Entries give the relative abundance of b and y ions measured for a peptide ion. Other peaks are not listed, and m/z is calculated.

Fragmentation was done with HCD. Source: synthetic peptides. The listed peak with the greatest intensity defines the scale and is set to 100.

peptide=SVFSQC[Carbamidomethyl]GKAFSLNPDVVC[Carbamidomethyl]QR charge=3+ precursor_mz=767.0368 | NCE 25
1426.678 : 9 = b13;
1312.635 : 7 = b12;
1199.551 : 9 = b11;
1187.584 : 5 = y10;
1112.519 : 9 = b10;
1100.552 : 2 = y9;
1057.001 : 16 = y18(2+);
987.468 : 16 = y8;
983.467 : 16 = y17(2+);
965.451 : 4 = b9;
939.951 : 2 = y16(2+);
875.922 : 11 = y15(2+);
873.425 : 88 = y7;
795.906 : 7 = y14(2+);
776.372 : 11 = y6;
767.396 : 100 = y13(2+);
713.843 : 7 = b13(2+);
709.297 : 2 = b6;
661.345 : 12 = y5;
600.279 : 5 = b11(2+);
562.277 : 14 = y4;
494.237 : 12 = y8(2+);
463.208 : 9 = y3;
437.216 : 52 = y7(2+);
334.176 : 4 = b3;
187.108 : 9 = b2;
175.119 : 2 = y1

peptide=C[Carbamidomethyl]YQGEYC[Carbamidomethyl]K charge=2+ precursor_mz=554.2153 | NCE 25
961.318 : 4 = b7;
947.393 : 13 = y7;
801.287 : 4 = b6;
784.329 : 95 = y6;
656.271 : 100 = y5;
638.224 : 7 = b5;
599.249 : 8 = y4;
509.181 : 3 = b4;
474.200 : 4 = y7(2+);
470.207 : 24 = y3;
452.160 : 32 = b3;
392.668 : 6 = y6(2+);
324.101 : 56 = b2;
307.143 : 18 = y2;
147.113 : 14 = y1

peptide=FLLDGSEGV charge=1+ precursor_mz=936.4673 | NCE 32
819.388 : 3 = b8;
789.399 : 2 = y8;
762.367 : 4 = b7;
676.315 : 16 = y7;
633.324 : 4 = b6;
563.231 : 10 = y6;
546.292 : 6 = b5;
489.271 : 19 = b4;
448.204 : 7 = y5;
391.182 : 5 = y4;
374.244 : 11 = b3;
304.150 : 12 = y3;
261.160 : 100 = b2;
175.108 : 6 = y2;
118.086 : 6 = y1

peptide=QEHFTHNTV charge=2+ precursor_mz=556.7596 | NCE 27
894.385 : 11 = b7;
855.411 : 45 = y7;
780.342 : 20 = b6;
718.352 : 36 = y6;
571.283 : 21 = y5;
542.236 : 7 = b4;
498.220 : 100 = b8(2+);
470.236 : 16 = y4;
447.696 : 59 = b7(2+);
428.209 : 46 = y7(2+);
395.167 : 16 = b3;
390.675 : 11 = b6(2+);
333.177 : 18 = y3;
258.108 : 16 = b2;
219.134 : 29 = y2;
110.071 : 7 = H immonium

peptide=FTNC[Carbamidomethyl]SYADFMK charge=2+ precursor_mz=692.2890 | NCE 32
1236.502 : 22 = y10;
1135.455 : 82 = y9;
1021.412 : 62 = y8;
959.356 : 4 = b8;
861.381 : 100 = y7;
774.349 : 60 = y6;
611.286 : 66 = y5;
568.231 : 6 = y9(2+);
540.249 : 45 = y4;
523.197 : 6 = b4;
511.210 : 12 = y8(2+);
425.222 : 53 = y3;
363.166 : 8 = b3;
278.153 : 31 = y2;
249.123 : 48 = b2;
147.113 : 43 = y1

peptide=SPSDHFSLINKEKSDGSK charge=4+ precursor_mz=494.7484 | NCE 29
992.501 : 3 = y9;
878.458 : 2 = y8;
871.394 : 2 = b8;
795.418 : 2 = y14(2+);
750.363 : 7 = y7;
726.888 : 11 = y13(2+);
671.278 : 2 = b6;
653.354 : 31 = y12(2+);
630.318 : 54 = y17(3+);
621.320 : 10 = y6;
609.838 : 15 = y11(2+);
597.967 : 100 = y16(3+);
568.957 : 7 = y15(3+);
562.609 : 2 = b15(3+);
553.296 : 16 = y10(2+);
530.614 : 16 = y14(3+);
524.210 : 10 = b5;
496.754 : 16 = y9(2+);
495.256 : 43 = b13(3+);
493.225 : 10 = y5;
484.928 : 13 = y13(3+);
439.733 : 5 = y8(2+);
406.193 : 2 = y4;
379.659 : 3 = b7(2+);
375.685 : 3 = y7(2+);
336.143 : 10 = b6(2+);
291.166 : 15 = y3;
262.609 : 5 = b5(2+);
185.092 : 16 = b2;
147.113 : 10 = y1

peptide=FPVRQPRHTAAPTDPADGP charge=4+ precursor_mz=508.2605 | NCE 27
871.958 : 2 = b16(2+);
787.913 : 100 = b14(2+);
730.399 : 9 = b13(2+);
638.990 : 5 = b18(3+);
631.349 : 64 = b11(2+);
619.983 : 4 = b17(3+);
595.831 : 13 = b10(2+);
581.641 : 2 = b16(3+);
560.312 : 2 = b9(2+);
557.962 : 9 = b15(3+);
525.611 : 47 = b14(3+);
509.788 : 2 = b8(2+);
487.269 : 1 = b13(3+);
456.209 : 3 = y5;
421.235 : 6 = b11(3+);
397.556 : 5 = b10(3+);
373.877 : 2 = b9(3+);
288.119 : 6 = y3;
173.092 : 35 = y2;
116.071 : 34 = y1

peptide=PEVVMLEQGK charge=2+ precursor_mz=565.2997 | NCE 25
1032.539 : 30 = y9;
926.465 : 4 = b8;
903.497 : 100 = y8;
804.428 : 83 = y7;
798.407 : 5 = b7;
705.360 : 61 = y6;
669.364 : 8 = b6;
574.320 : 26 = y5;
556.280 : 39 = b5;
516.773 : 2 = y9(2+);
461.235 : 18 = y4;
425.239 : 27 = b4;
332.193 : 11 = y3;
326.171 : 68 = b3;
227.103 : 97 = b2;
204.134 : 10 = y2;
147.113 : 9 = y1